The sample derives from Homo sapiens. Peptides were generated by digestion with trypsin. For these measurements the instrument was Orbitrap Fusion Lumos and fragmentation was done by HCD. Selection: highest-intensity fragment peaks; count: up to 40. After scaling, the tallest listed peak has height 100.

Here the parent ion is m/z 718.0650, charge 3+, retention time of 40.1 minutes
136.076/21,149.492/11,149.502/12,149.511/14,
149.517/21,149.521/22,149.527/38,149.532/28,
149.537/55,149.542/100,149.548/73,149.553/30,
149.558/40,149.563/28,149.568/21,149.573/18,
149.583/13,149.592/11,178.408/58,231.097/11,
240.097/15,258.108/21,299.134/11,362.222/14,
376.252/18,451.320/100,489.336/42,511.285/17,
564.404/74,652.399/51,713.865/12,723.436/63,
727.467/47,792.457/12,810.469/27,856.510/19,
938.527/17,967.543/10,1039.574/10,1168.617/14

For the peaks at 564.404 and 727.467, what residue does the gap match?
Gap: 163.063 | Match: tyrosine (Y) | Residue mass: 163.063

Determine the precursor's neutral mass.
2151.173 Da [(m/z − 1.00728) × 3].

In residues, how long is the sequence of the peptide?
13 residues.

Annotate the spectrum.
y1 +K[+304.2071] 451.320 | y2 +L 564.404 | y3 +Y 727.467 | y4 +E 856.510 | b1 +[+304.2071]-A 376.252 | b2 +I 489.336 | b3 +Y 652.399 | b4 +A 723.436 | b5 +S 810.469 | b6 +Q 938.527 | b7 +T 1039.574 | b8 +E 1168.617 | y5-NH3 967.543 | b5-H2O 792.457 | int TE 231.097 | int EQ-H2O 240.097 | int EQ 258.108 | immonium Y 136.076

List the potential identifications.
[+304.2071]-AIYASQTEQEYLK[+304.2071]
How sure: 99%

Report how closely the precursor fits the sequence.
The calculated m/z equals 718.0642; accordingly, the error equals +1.1 ppm.

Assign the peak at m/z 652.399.
Identity of m/z 652.399: b3 - the first 3 residues (AIY), charge 1+.

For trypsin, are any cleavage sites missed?
It has none.

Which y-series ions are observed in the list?
y1, y2, y3 and y4.